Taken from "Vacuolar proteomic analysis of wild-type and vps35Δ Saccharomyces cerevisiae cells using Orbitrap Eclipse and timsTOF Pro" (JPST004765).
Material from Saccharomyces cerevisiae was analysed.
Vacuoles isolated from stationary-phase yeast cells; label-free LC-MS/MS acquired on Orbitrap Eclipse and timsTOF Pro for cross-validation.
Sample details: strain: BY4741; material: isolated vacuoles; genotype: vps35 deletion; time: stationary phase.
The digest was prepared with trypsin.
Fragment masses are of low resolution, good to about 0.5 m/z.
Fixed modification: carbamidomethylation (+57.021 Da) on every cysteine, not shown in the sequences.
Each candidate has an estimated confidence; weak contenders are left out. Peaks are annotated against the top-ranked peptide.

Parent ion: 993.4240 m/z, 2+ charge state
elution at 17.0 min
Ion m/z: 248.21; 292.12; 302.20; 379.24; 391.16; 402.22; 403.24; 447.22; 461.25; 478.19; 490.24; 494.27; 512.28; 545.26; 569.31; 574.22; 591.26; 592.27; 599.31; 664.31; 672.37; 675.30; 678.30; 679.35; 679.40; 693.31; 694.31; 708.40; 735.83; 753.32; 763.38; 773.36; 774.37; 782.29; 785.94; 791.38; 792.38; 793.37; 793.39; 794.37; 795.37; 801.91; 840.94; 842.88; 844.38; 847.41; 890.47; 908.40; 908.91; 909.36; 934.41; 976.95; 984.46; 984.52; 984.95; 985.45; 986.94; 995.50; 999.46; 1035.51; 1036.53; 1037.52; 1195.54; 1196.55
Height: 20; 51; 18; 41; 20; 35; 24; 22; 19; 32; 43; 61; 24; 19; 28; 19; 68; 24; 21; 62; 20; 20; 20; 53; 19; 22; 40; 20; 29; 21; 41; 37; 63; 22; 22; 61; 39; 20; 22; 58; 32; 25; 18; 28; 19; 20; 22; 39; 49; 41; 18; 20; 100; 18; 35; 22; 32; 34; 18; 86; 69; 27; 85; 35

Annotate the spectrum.
248.21 (y2), 302.20 (b3), 379.24 (y3), 494.27 (y4), 591.26 (b5), 592.27 (b5 isotope), 664.31 (a6), 675.30 (b6-NH3), 679.35 (y6), 773.36 (b7-H2O), 791.38 (b7), 792.38 (b7 isotope), 794.37 (y7), 795.37 (y7 isotope), 842.88 (y15 2+), 890.47 (y8-NH3), 908.40 (y16 2+), 934.41 (b8-NH3), 984.46 (parent-H2O 2+), 1035.51 (y10), 1036.53 (y10 isotope), 1195.54 (y11), 1196.55 (y11 isotope)

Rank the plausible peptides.
GIMCETVCGAIDNADMTK (0.99)

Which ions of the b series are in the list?
b3, b5 and b7.